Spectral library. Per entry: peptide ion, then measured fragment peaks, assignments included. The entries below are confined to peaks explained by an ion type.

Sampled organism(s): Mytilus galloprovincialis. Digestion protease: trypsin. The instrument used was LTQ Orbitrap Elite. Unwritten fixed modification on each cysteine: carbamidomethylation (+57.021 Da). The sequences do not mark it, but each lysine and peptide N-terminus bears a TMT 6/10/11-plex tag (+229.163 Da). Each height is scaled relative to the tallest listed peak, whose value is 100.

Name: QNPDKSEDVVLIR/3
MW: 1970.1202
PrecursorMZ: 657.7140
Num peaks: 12
175.119 51 y1
230.170 100 cleaved tag
271.176 12 y2-NH3
330.233 21 a1
358.228 31 b1
444.278 13 a2
472.271 31 b2
599.424 59 y5
684.351 18 b4
714.449 11 y6
901.447 13 PDKSED internal
930.520 16 y8
Certainty: 99%

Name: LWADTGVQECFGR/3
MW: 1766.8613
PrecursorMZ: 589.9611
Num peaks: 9
159.092 19 imm W
175.119 36 y1
230.171 26 cleaved tag
529.335 21 b2
600.373 42 b3
715.399 58 b4
779.313 32 y6-NH3
796.346 27 y6
873.463 100 b6
Certainty: 99%

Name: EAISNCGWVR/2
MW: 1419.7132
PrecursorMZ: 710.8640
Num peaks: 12
159.092 38 imm W
175.118 40 y1
230.170 100 cleaved tag
331.219 28 a1
359.213 29 b1
430.252 24 b2
543.333 32 b3
630.367 29 b4
744.409 31 b5
878.389 20 y7
961.454 44 b7
1062.511 52 y9
Certainty: 99%